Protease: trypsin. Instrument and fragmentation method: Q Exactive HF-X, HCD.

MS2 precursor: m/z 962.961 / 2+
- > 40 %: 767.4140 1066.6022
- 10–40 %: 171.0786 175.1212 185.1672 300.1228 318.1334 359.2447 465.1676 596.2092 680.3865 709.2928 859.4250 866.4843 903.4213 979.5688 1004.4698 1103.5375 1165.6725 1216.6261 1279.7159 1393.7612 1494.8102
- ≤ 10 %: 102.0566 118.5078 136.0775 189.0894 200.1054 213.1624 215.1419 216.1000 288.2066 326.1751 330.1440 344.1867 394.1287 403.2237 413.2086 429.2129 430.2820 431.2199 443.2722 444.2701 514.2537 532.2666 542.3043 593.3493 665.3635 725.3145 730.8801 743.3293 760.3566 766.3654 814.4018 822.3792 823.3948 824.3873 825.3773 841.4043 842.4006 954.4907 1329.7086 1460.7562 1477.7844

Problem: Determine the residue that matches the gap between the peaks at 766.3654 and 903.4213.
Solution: The spacing comes out at 137.0559. That corresponds to histidine (H), residue mass 137.0589.

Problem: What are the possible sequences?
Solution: DDYAMIIVTHSMSQASR [99%]

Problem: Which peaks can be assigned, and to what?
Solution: 136.0775 = immonium Y | 175.1212 = y1 | 394.1287 = b3 | 465.1676 = b4 | 596.2092 = b5 | 665.3635 = y12(2+) | 709.2928 = b6 | 730.8801 = y13(2+) | 766.3654 = y7 | 822.3792 = b7 | 903.4213 = y8 | 1004.4698 = y9 | 1103.5375 = y10 | 1216.6261 = y11 | 1329.7086 = y12 | 1460.7562 = y13
Probably mixed in: STEITNNVSLVSSYAAIR/2 at m/z 963.02, with 189.0894 = b2 | 288.2066 = y2 | 318.1334 = b3 | 359.2447 = y3 | 430.2820 = y4 | 431.2199 = b4 | 532.2666 = b5 | 593.3493 = y5 | 760.3566 = b7 | 767.4140 = y7 | 859.4250 = b8 | 866.4843 = y8 | 979.5688 = y9 | 1066.6022 = y10 | 1165.6725 = y11 | 1279.7159 = y12 | 1393.7612 = y13 | 1494.8102 = y14